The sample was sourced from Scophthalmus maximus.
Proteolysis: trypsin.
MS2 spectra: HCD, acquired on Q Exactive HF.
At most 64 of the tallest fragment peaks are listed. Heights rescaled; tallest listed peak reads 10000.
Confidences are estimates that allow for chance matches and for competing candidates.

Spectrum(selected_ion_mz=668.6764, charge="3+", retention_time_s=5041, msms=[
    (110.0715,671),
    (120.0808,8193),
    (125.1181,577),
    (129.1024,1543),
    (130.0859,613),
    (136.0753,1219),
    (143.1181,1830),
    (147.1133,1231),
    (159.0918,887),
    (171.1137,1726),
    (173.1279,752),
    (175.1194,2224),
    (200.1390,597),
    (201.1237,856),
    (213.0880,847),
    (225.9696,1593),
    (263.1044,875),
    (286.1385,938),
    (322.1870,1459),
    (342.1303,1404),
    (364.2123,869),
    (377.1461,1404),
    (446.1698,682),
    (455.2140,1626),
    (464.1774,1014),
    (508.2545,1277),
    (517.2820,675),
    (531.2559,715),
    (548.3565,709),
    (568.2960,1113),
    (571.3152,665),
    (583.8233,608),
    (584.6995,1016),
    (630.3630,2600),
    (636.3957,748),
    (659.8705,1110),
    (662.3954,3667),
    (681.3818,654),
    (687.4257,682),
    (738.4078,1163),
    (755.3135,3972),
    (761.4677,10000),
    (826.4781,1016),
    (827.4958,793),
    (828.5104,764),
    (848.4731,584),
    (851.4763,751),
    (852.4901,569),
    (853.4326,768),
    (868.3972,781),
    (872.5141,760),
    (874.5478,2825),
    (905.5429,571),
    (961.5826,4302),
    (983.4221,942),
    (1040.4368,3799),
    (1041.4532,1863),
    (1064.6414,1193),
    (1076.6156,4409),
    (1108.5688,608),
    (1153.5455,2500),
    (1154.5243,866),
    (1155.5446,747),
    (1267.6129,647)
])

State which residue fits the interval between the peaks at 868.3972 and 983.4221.
The residue matching the gap of 115.0249 is aspartate (D), residue mass 115.0269.

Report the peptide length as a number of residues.
Peptide length = 18 residues.

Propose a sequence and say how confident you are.
1) GLLPDELILGDLSC[Carbamidomethyl]FADR [0.99]

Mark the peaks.
175.1194 [y1], 508.2545 [y4], 755.3135 [y6], 868.3972 [y7], 983.4221 [y8], 1040.4368 [y9], 1153.5455 [y10], 171.1137 [b2], 738.4078 [b7], 851.4763 [b8], 143.1181 [a2], 286.1385 [internal LGD], 342.1303 [internal PDE], 455.2140 [internal LPDE], 568.2960 [internal PDELI], 681.3818 [internal PDELIL], 120.0808 [imm(F)]
Probable second peptide in the scan: GGFDSIVNLIFR, 2+, precursor 669.37. Ions: 322.1870 [y2], 377.1461 [b4], 464.1774 [b5], 548.3565 [y4], 662.3954 [y5], 761.4677 [y6], 874.5478 [y7], 961.5826 [y8], 1076.6156 [y9]